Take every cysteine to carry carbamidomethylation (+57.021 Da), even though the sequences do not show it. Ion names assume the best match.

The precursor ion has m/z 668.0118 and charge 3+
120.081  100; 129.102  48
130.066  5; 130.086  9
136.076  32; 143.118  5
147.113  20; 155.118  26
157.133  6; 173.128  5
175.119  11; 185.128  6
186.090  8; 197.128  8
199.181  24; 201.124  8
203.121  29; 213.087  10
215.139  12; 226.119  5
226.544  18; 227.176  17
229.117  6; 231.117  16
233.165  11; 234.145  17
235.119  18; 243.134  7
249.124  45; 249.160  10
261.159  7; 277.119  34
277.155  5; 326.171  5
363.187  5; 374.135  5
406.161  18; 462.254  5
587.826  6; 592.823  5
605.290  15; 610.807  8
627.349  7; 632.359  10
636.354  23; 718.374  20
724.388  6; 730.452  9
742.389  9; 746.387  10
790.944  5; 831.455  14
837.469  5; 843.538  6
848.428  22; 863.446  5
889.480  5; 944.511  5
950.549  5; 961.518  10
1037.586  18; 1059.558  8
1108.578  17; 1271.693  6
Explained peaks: 147.113 -> y1, 234.145 -> y2, 363.187 -> y3, 462.254 -> y4, 724.388 -> y6, 837.469 -> y7, 950.549 -> y8, 1037.586 -> y9, 587.826 -> y10²⁺, 1271.693 -> y11, 636.354 -> y11²⁺, 742.389 -> y13²⁺, 863.446 -> y15²⁺, 277.119 -> b2, 406.161 -> b3, 129.102 -> y1-H2O, 130.086 -> y1-NH3, 627.349 -> y11-H2O²⁺, 249.124 -> a2, 173.128 -> int. SI-CO, 199.181 -> int. II-CO, 201.124 -> int. SI, 213.087 -> int. PD, 215.139 -> int. EL-CO, 227.176 -> int. II, 229.117 -> int. VE, 235.119 -> int. PH, 243.134 -> int. EL, 249.160 -> int. IY-CO, 277.155 -> int. IY, 326.171 -> int. LPD, 120.081 -> imm. F, 136.076 -> imm. Y
Shortlist:
1. FEELPDPHSIIYVVESK (99%)
Modifications: none | Monoisotopic mass: 2001.0095 Da | Bond coverage: 13 of 16 | Cleavage: one end was not made by the enzyme

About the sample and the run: The material is from Fervidobacterium pennivorans DSM 9078. Digestion: trypsin. Source instrument: Orbitrap Exploris 480.